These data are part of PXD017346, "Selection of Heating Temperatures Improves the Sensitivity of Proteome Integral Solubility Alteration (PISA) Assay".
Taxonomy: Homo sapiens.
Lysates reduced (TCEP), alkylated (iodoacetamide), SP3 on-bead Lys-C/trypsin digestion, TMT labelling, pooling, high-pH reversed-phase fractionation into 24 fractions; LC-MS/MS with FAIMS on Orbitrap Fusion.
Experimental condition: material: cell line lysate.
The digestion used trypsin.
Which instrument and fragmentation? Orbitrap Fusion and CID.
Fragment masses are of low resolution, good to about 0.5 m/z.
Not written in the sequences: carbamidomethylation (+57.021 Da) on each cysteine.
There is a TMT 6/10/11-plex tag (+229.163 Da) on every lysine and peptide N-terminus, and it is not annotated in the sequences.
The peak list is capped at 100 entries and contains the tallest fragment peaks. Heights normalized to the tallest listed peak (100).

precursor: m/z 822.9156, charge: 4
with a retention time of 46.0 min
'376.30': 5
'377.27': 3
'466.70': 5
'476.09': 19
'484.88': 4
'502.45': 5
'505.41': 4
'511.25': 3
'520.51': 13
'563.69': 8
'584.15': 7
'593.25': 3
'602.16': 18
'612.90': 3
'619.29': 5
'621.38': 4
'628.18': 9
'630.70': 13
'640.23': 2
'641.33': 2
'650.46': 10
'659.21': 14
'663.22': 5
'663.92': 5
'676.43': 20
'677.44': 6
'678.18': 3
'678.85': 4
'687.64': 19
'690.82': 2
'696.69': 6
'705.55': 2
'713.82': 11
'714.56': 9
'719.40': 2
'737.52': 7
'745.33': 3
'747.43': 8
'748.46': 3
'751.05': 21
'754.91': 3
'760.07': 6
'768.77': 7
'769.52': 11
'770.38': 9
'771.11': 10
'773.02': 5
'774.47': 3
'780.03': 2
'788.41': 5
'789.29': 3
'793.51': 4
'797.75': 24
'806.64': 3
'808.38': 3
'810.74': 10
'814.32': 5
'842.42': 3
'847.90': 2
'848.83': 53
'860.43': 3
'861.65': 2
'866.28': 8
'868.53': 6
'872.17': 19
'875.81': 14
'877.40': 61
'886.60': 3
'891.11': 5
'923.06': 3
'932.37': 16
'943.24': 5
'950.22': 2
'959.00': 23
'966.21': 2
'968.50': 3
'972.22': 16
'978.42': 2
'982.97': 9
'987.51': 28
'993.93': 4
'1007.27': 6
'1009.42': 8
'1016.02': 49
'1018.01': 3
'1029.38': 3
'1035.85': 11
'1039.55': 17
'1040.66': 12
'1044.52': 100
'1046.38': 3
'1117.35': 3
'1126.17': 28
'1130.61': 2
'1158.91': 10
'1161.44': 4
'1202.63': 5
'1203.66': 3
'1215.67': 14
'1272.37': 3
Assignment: FVSSSSSGAYGGGYGGVLTASDGLLAGNEK plus a sodium ion in place of a proton (+21.982 Da), site not determined
Certainty: high
Taxon: Homo sapiens; Precursor neutral mass: 3287.633 Da
Fragment ions: 376.30 y1, 505.41 y2, 520.51 b9²⁺, 619.29 y3, 628.18 y10²⁺, 650.46 b4, 676.43 y4, 677.44 y4+i, 713.82 y12²⁺, 737.52 b5, 747.43 y5, 748.46 y5+i, 797.75 b15²⁺, 848.83 y15²⁺, 860.43 y6, 875.81 b17²⁺, 877.40 y16²⁺, 932.37 b18²⁺, 959.00 y17²⁺, 968.50 b8, 982.97 b19²⁺, 987.51 y18²⁺, 1016.02 y19²⁺, 1039.55 b9, 1040.66 b9+i, 1044.52 y20²⁺, 1158.91 b23²⁺, 1202.63 b10, 1203.66 b10+i